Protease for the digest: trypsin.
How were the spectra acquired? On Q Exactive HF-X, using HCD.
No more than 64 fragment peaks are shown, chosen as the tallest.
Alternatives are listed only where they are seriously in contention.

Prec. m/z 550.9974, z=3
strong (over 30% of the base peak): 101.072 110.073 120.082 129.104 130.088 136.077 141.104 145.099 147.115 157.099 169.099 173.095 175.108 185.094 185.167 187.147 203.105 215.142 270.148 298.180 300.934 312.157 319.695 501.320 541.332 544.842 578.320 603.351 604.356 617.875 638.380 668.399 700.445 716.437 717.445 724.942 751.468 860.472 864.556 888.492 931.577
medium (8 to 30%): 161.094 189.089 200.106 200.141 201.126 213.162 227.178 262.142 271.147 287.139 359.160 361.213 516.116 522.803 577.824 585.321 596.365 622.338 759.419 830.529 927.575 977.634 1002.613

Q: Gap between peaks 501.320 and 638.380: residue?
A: That is a gap of 137.060, so it matches histidine (H) (residue mass 137.059).

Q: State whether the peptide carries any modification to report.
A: No reportable modification.

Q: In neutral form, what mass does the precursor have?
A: The m/z less the proton mass (1.00728), all multiplied by 3, is 1649.970 Da.

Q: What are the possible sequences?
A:
1) TTLTEQLLLHGGVIR (99%)

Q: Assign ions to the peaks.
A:
101.072 imm Q
110.073 imm H
175.108 a2
185.094 b2-H2O
203.105 b2
298.180 b3-H2O
319.695 y6++
359.160 int. TEQ
501.320 y5
544.842 y10-NH3++
617.875 y11++
638.380 y6
668.399 y12++
724.942 y13++
751.468 y7
864.556 y8
977.634 y9

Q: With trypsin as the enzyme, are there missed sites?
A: There are none.

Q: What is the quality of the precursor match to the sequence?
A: Against the calculated m/z of 550.9894, the error is +14.5 ppm.